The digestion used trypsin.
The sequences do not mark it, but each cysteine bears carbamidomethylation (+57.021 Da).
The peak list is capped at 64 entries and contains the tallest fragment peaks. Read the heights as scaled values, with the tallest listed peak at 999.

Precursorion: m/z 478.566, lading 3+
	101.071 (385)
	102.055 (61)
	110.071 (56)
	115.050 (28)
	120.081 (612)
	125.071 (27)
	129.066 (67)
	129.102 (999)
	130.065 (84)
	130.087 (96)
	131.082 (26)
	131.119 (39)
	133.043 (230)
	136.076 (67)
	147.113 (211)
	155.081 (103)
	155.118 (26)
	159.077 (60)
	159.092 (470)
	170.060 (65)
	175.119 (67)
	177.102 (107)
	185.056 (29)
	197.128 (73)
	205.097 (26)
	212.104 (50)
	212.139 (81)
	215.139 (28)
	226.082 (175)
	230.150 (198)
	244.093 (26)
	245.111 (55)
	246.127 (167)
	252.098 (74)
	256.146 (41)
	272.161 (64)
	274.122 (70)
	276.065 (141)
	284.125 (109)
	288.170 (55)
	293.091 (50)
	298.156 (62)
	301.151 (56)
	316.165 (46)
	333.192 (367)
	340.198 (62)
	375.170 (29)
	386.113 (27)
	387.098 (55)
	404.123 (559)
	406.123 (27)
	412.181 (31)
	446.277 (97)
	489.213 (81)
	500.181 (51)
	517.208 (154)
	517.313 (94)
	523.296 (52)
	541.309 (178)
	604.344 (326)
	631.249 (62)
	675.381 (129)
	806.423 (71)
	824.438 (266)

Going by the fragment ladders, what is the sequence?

For the precursor at m/z 478.566 in charge state 3+, the neutral mass is 1432.676 Da.

The y series is read from the C-terminus and starts from water plus a proton (19.018):
y1 147.113: +128.095 = K
y2 333.192: +186.079 = W
y3 446.277: +113.085 = L/I
y4 517.313: +71.036 = A
y5 604.344: +87.031 = S
y6 675.381: +71.037 = A
From the end of the y ladder to the whole peptide (MH+): 758.30 = a gap (residues unknown)

From a start of one proton (1.007), the b ions read from the N-terminal end:
b2 276.065: +275.058 = a gap that may be C(+57.02) + D (this step gives no order)
b3 404.123: +128.058 = Q
b4 517.208: +113.085 = L/I
b5 631.249: +114.041 = N

b 631.249 plus y 675.381 differs from the neutral mass plus two protons by 128.06 = Q

Putting the steps together: <gap 275.058>QLNQASALWK. This is not a full sequence. Any L could be I.

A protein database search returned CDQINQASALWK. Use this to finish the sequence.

275.058: C(cam)D, 275.058 by calculation
The whole peptide comes to 1432.677 Da, against 1432.676 measured.

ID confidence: almost certain
Fragment ions:
  101.071 immonium Q
  129.102 y1-H2O
  130.087 y1-NH3
  133.043 a1
  147.113 y1
  159.092 immonium W
  272.161 internal SAL
  276.065 b2
  316.165 y2-NH3
  333.192 y2
  386.113 b3-H2O
  387.098 b3-NH3
  404.123 b3
  446.277 y3
  489.213 a4
  500.181 b4-NH3
  517.208 b4
  517.313 y4
  604.344 y5
  631.249 b5
  675.381 y6